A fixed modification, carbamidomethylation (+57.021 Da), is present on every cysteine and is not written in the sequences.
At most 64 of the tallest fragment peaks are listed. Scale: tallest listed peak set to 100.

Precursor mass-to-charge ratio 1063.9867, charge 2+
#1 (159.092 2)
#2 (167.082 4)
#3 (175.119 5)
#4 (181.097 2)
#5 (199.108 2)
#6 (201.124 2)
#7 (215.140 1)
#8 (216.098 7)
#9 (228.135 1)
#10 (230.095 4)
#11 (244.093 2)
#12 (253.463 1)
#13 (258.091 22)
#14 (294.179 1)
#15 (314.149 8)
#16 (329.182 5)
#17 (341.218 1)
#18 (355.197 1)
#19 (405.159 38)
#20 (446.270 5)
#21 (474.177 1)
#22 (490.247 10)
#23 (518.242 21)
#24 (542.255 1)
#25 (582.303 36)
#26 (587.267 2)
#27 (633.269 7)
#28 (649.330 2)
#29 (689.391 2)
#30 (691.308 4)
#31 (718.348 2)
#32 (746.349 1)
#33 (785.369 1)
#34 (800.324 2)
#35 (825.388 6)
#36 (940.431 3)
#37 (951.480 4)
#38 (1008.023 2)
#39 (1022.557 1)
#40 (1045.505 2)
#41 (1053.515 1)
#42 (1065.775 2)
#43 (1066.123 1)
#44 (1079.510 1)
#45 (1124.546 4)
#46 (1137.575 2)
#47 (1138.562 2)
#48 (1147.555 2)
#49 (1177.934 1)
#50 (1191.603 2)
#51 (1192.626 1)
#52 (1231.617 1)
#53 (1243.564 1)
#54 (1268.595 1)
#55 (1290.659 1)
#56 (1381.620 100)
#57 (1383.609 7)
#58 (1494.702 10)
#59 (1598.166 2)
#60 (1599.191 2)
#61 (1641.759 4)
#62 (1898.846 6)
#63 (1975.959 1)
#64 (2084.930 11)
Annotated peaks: 175.119 [y1]; 582.303 [y4]; 825.388 [y6]; 940.431 [y7]; 1053.515 [y8]; 1124.546 [y9]; 1381.620 [y11]; 691.308 [y11++]; 1494.702 [y12]; 1641.759 [y13]; 1898.846 [y15]; 633.269 [b5]; 746.349 [b6]; 518.242 [y8-H2O++]; 201.124 [a2]; 216.098 [int. DQ-CO]; 230.095 [int. PC-CO]; 244.093 [int. DQ]; 258.091 [int. PC]; 405.159 [int. PCF]
Best candidate: DIPCFIPCAIDQDPYFR - high
Mods: only the fixed ones | Chemical formula: C96H139N23O28S2 | Precursor mass error: -0.6 ppm | Bonds covered: 10 of 16 | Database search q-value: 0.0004 | Precursor neutral mass: 2125.959 Da | Order not shown by the fragments: D1-I2, P3-C4, P7-C8, Q12-D13, P14-F16

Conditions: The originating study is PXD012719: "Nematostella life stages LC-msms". Organism: Nematostella vectensis. Proteins were proteolysed with trypsin. The mass spectrometer was Q Exactive. Fragments with a clear isotope pattern were recalculated as singly charged ions.